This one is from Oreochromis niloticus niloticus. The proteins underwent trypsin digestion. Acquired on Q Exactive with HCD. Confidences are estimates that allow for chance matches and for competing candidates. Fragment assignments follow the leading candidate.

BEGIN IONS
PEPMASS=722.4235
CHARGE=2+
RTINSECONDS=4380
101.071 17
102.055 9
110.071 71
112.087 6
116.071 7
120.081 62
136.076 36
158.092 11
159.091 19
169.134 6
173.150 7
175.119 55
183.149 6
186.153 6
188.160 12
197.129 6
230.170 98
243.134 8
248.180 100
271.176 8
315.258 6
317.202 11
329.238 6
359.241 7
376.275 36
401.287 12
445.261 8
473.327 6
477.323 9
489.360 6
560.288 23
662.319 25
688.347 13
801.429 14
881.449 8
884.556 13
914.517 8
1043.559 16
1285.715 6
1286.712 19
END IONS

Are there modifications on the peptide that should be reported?
Yes, modified as follows: a TMT 6/10/11-plex tag on the N-terminus.

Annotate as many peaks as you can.
175.12 y(1) | 401.29 y(3) | 884.56 y(7) | 317.20 b(1) | 445.26 b(2) | 560.29 b(3) | 688.35 b(4) | 801.43 b(5) | 914.52 b(6) | 1043.56 b(7) | 158.09 y(1)-NH3 | 271.18 y(2)-NH3 | 101.07 Q immonium | 102.06 E immonium | 112.09 R-NH3 immonium | 230.17 whole tag

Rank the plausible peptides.
[TMT6plex]-SQDQLLEILR, confident

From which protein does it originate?
Nucleoprotein TPR (TPR, I3JUR2), residues 1200 to 1209.

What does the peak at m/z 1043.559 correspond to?
The peak at m/z 1043.559 comes from b(7), that is, the first 7 residues (SQDQLLE), charge 1+.

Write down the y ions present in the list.
y1, y3 and y7.